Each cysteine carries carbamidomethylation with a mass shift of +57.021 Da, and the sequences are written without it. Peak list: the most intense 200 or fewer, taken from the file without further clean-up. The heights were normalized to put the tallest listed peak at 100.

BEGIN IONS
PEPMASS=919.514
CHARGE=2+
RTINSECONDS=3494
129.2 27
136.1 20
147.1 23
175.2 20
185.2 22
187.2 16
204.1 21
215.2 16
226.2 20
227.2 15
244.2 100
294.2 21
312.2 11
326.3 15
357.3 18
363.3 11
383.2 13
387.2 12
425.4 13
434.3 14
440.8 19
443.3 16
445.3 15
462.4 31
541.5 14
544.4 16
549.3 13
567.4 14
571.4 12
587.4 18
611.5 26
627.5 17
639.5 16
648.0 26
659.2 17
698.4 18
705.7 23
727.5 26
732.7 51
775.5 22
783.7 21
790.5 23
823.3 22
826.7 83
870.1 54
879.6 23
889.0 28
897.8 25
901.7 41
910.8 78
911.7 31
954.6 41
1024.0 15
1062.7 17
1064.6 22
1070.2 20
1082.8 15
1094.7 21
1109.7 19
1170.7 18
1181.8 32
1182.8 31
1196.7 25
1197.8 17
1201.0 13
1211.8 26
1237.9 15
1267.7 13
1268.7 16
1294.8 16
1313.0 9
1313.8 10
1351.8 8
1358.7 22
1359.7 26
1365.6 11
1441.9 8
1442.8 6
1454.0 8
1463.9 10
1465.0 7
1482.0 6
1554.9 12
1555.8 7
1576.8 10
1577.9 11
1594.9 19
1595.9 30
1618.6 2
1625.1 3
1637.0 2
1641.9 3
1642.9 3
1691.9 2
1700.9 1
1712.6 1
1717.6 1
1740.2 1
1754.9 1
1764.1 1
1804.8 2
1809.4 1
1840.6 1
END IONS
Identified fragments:
- 147.1: y1 +K
- 244.2: y2 +P
- 357.3: y3 +I
- 1094.7: y10
- 1181.8: y11 +S
- 1294.8: y12 +L
- 648.0: y12 2+
- 1441.9: y13 +F
- 1554.9: y14 +L
- 1641.9: y15 +S
- 870.1: y16 2+ +P
- 544.4: b5
- 1482.0: b14
- 1594.9: b15 +I
- 1691.9: b16 +P
- 129.2: y1-H2O
- 226.2: y2-H2O
- 698.4: y7-NH3
- 1625.1: y15-NH3
- 1463.9: b14-H2O
- 1576.8: b15-H2O
- 910.8: parent-H2O 2+
- 1442.8: y13 isotope
- 1465.0: b14-H2O isotope
- 1555.8: y14 isotope
- 1642.9: y15 isotope
Match: VPSLFLSHNQLSGTIPK, 95%
Mods: none
Matched intensity: 29%
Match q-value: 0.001
Measured neutral mass: 1837.013 Da

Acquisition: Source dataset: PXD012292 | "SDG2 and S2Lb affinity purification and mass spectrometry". Biological source: Arabidopsis thaliana. Recorded for this sample: material: seedlings; time: 10 days old. Proteins were cut into peptides with trypsin. What were the spectra measured on? Orbitrap Fusion. Expect fragment mass errors of up to 0.5 m/z.